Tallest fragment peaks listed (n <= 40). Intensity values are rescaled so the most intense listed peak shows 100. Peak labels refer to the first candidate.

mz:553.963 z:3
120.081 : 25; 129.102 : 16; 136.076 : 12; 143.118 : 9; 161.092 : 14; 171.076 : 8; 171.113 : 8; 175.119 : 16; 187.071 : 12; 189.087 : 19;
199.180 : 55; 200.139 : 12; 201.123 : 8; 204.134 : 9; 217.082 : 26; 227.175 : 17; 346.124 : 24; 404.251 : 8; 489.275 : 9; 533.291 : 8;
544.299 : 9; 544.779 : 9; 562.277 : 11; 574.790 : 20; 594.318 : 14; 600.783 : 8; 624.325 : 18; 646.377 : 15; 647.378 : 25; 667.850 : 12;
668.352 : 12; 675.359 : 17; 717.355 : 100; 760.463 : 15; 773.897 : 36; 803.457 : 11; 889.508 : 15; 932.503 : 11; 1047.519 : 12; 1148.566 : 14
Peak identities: y1 (175.12) | y4 (562.28) | y5 (675.36) | y6 (803.46) | y7 (932.50) | y8 (1047.52) | y9 (1148.57) | y9^2 (574.79) | y10^2 (624.33) | y12^2 (717.36) | y13^2 (773.90) | b2 (227.18) | a2 (199.18) | internal LG-28 (143.12) | internal LG (171.11) | internal GE (187.07) | internal TD-28 (189.09) | internal VT (201.12) | internal TD (217.08) | internal TDE (346.12)
Possible peptides:
1) ILGEVTDEKLNC[Carbamidomethyl]LR, near certain, 99%
Calculated mass: 1658.8662 Da | Bonds covered: 10 of 13 | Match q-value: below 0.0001 | Stretches of unproven order: G3-E4, N11-L13

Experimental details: Proteolysis was carried out with trypsin. Measured on Q Exactive (HCD).